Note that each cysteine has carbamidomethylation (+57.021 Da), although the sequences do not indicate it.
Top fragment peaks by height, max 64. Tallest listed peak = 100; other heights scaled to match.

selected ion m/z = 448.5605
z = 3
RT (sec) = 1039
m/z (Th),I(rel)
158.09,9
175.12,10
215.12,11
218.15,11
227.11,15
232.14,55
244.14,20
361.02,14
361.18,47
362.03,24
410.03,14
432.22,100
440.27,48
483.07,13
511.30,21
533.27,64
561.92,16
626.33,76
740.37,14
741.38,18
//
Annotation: 175.12: y1, 232.14: y2, 361.18: y3, 432.22: y4, 533.27: y5, 244.14: b2, 440.27: b4, 511.30: b5, 626.33: b6, 740.37: b7, 158.09: y1-NH3, 215.12: y2-NH3, 227.11: b2-NH3
Proposed peptide: SRPVADNATAEGR 0.99
Elemental formula: C53H90N20O21; Monoisotopic mass: 1342.6589 Da; Explained intensity: 82%; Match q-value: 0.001; Protein: Outer membrane porin F (oprF, P13794); Species: Pseudomonas aeruginosa; Neutral mass: 1342.660 Da; Order not shown by the fragments: S1-R2, P3-V4

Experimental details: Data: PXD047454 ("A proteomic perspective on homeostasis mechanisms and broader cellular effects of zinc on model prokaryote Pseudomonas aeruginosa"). Biological source: Pseudomonas aeruginosa PAO1. The sample: material: cells; medium: M9 minimal medium; time: 16 h (mid-log phase). The protease used was trypsin. Source instrument: Q Exactive.